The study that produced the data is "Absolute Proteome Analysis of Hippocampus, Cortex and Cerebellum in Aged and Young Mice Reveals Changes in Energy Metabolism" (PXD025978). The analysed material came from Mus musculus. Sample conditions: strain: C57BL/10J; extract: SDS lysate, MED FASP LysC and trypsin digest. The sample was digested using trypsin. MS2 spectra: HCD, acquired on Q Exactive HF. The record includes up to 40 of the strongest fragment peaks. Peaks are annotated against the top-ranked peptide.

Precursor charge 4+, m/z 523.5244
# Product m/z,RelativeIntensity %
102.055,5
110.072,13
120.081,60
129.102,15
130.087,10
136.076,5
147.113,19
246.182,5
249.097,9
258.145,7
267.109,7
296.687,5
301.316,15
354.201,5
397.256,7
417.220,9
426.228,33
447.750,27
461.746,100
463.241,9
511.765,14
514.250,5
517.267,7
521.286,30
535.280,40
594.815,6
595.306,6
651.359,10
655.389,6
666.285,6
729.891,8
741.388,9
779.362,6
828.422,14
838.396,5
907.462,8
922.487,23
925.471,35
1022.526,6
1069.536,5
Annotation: 147.113 [y1 +K], 397.256 [y3 +HL], 741.388 [y6 +TNE], 828.422 [y7 +S], 925.471 [y8 +P], 463.241 [y8^2], 1022.526 [y9 +P], 511.765 [y9^2], 354.201 [b6^2], 426.228 [b8^2 +SG], 922.487 [b9 +A], 461.746 [b9^2], 535.280 [b10^2 +F], 129.102 [y1-H2O], 130.087 [y1-NH3], 907.462 [y8-H2O], 417.220 [b8-H2O^2], 249.097 [int. EH-H2O], 267.109 [int. EH], 666.285 [int. PSTNEH], 102.055 [imm. E], 110.072 [imm. H], 120.081 [imm. F]
Peptide: VQRHVSSGAFPPSTNEHLK (confidence 99%)
Matched intensity: 75%
Bond coverage: 9 of 18
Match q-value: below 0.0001
Protein: Glutaredoxin-3 (Glrx3, Q9CQM9)
Species: Mus musculus
Order taken from the database: V1-S6, S7-G8, T14-E16, H17-L18